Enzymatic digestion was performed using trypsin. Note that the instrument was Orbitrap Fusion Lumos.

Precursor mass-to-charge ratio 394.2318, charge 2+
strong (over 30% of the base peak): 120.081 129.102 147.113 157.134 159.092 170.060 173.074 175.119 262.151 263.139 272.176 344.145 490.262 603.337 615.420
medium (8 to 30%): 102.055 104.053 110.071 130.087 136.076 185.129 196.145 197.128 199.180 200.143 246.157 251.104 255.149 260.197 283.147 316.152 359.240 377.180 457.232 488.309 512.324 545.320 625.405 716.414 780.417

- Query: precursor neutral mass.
  A neutral mass of 786.449 Da follows from (m/z − 1.00728) × 2.

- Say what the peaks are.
  y1-H2O+ at 129.10; y1-NH3+ at 130.09; y1+ at 147.11; a2+ at 157.13; b2+ at 185.13; y2+ at 260.20; internal LDD at 344.15; internal LDDL at 457.23; y4+ at 488.31; y5+ at 603.34; y6+ at 716.41

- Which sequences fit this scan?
  * ALDDLIK: 99%

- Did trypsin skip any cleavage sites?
  The peptide contains none.

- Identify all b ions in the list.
  b2.

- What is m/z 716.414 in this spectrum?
  m/z 716.414 is identified as y6+, representing the last 6 residues (LDDLIK), charge 1+.